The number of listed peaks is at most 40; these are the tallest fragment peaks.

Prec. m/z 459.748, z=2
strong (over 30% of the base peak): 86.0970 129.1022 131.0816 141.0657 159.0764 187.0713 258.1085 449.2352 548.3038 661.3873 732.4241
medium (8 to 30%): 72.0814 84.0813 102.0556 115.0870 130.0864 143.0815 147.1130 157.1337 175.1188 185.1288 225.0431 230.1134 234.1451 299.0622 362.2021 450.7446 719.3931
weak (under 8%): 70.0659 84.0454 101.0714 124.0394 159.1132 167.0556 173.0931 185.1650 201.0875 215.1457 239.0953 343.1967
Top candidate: GEALVSGASK - very high, 99%
Molecular formula: C38H67N11O15; Calculated monoisotopic mass: 917.4818 Da; Bonds covered: 7 of 9; Measured neutral mass: 917.481 Da; Stretches of unproven order: G1-E2, G7-A8
Fragment matches: {"72.0814": "V immonium", "84.0454": "E-18 immonium", "84.0813": "K-17 immonium", "86.0970": "L/I immonium", "102.0556": "E immonium", "129.1022": "y1-18", "130.0864": "y1-17", "147.1130": "y1", "157.1337": "int AL-28", "159.0764": "a2", "173.0931": "int EA-28", "185.1288": "int AL", "187.0713": "b2", "201.0875": "int EA", "230.1134": "a3", "234.1451": "y2", "258.1085": "b3", "362.2021": "y4", "449.2352": "y5", "450.7446": "prec-18^2+", "548.3038": "y6", "661.3873": "y7", "732.4241": "y8"}

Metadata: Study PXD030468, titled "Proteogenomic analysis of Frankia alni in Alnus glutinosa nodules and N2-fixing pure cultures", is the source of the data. The biological material was derived from Frankia alni. Sample conditions: strain: ACN14a. Protease for the digest: trypsin. Instrument for these spectra: Q Exactive HF.